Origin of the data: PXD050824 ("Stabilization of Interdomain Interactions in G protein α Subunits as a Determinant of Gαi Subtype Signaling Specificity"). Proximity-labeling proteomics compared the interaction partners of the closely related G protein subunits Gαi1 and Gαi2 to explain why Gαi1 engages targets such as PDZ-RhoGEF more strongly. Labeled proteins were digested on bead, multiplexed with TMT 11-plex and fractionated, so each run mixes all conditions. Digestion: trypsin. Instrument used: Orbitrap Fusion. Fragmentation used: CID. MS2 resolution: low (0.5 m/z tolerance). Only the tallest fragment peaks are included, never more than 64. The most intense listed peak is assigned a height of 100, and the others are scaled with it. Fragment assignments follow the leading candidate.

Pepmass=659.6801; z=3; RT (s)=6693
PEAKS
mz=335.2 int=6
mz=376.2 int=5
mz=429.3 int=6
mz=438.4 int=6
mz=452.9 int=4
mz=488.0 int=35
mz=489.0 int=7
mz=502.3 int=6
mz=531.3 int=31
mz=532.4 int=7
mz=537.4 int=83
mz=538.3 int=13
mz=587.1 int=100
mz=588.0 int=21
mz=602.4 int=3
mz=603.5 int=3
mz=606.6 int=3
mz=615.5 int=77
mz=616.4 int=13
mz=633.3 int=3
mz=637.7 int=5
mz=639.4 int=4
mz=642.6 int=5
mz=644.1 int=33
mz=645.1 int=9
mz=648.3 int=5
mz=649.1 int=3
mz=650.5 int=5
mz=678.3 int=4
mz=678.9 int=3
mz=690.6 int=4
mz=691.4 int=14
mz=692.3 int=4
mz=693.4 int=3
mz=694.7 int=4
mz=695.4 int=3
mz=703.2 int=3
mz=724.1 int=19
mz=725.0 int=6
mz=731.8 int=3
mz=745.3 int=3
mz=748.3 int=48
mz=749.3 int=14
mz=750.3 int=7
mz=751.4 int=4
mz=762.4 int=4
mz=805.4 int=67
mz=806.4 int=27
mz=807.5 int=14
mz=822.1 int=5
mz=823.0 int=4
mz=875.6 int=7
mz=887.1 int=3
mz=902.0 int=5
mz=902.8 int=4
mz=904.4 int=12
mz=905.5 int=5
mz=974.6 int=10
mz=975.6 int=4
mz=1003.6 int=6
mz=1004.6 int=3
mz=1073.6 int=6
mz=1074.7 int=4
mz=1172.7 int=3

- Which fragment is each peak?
  y2 335.2
y8++ 452.9
b7++ 488.0
y9++ 502.3
y4 531.3
y4 M+1 532.4
b8++ 537.4
b9++ 587.1
b10++ 615.5
b11++ 644.1
y5 691.4
y5 M+1 692.3
b12++ 724.1
y6 748.3
y6 M+1 749.3
b5 762.4
y7 805.4
y7 M+1 806.4
b6 875.6
b15++ 902.0
y8 904.4
y8 M+1 905.5
b7 974.6
b7 M+1 975.6
y9 1003.6
y9 M+1 1004.6
b8 1073.6
b8 M+1 1074.7
b9 1172.7

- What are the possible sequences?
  {"(+229.16)-YPANSIVVVGGC(+57.02)PVC(+57.02)R": "99%"}

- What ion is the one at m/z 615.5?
  The ion b10++ accounts for m/z 615.5: the first 10 residues (YPANSIVVVG), charge 2+.

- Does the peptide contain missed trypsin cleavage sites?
  None present.

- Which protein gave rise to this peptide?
  Membrane protein BRI3 (BRI3, O95415), residues 67 to 82.

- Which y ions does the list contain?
  y2, y4, y5, y6, y7, y8 and y9.